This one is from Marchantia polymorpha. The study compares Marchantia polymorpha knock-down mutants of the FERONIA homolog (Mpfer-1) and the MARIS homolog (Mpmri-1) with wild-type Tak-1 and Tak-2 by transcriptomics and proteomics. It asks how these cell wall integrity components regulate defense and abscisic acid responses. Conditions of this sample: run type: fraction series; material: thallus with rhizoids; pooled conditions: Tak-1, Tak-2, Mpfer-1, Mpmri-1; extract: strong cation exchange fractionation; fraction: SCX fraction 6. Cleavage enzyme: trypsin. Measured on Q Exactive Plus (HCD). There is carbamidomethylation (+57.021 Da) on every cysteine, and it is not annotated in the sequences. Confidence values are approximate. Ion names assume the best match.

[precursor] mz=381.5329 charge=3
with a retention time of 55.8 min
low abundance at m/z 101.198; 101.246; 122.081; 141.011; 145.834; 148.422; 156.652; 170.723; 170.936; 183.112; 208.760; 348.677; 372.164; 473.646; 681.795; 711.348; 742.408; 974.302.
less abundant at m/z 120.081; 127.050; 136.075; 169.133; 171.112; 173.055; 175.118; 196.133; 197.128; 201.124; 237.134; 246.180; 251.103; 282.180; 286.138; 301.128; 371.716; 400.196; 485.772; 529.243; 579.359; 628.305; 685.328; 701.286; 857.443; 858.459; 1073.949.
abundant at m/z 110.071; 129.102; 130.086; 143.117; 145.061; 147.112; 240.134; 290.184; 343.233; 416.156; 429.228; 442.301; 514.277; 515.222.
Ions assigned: 147.112 [y1], 246.180 [y2], 343.233 [y3], 442.301 [y4], 579.359 [y5], 290.184 [y5++], 371.716 [y6++], 857.443 [y7], 429.228 [y7++], 485.772 [y8++], 514.277 [y9++], 173.055 [b2], 286.138 [b3], 701.286 [b6], 129.102 [y1-H2O], 130.086 [y1-NH3], 145.061 [a2], 143.117 [GL-CO internal], 169.133 [VP-CO internal], 171.112 [GL internal], 197.128 [VP internal], 237.134 [HV internal], 301.128 [YH internal], 400.196 [YHV internal], 416.156 [DYH internal], 515.222 [DYHV internal], 110.071 [imm. H], 136.075 [imm. Y]
Ranked matches:
* N[+0.9840]GLDYHVPVK: 99%
Monoisotopic mass: 1141.5768 Da
Cleavages seen: 9 of 9
From protein: starch synthase (AXG93_4085s1320, A0A176WHZ6)
Protein positions: 670-679